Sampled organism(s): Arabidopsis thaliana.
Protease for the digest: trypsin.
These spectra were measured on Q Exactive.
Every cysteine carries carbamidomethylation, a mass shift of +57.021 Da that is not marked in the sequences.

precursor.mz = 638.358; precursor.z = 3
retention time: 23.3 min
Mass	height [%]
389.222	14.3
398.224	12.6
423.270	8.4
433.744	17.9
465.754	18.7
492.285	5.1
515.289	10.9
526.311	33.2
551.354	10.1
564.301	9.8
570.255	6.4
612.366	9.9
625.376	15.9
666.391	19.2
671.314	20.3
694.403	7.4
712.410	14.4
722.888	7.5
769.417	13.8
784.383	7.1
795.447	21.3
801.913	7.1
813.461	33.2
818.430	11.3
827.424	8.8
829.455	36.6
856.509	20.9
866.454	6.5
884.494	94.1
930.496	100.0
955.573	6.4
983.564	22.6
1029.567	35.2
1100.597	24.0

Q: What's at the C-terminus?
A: Lysine, written K.

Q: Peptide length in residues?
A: It has 16 residues.

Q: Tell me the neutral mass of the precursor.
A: From (m/z − 1.00728) × 3 we get 1912.052 Da.

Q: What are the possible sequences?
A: IRQQVSTAVTYDKYLK (prob. 99%)

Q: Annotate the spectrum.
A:
551.354  y(4)
666.391  y(5)
829.455  y(6)
930.496  y(7)
465.754  y(7)²⁺
1029.567  y(8)
515.289  y(8)²⁺
1100.597  y(9)
526.311  b(4)
625.376  b(5)
712.410  b(6)
813.461  b(7)
884.494  b(8)
983.564  b(9)
492.285  b(9)²⁺
827.424  b(14)²⁺
694.403  b(6)-H2O
795.447  b(7)-H2O
398.224  b(7)-H2O²⁺
433.744  b(8)-H2O²⁺
818.430  b(14)-H2O²⁺
955.573  a(9)
570.255  int(YDKY)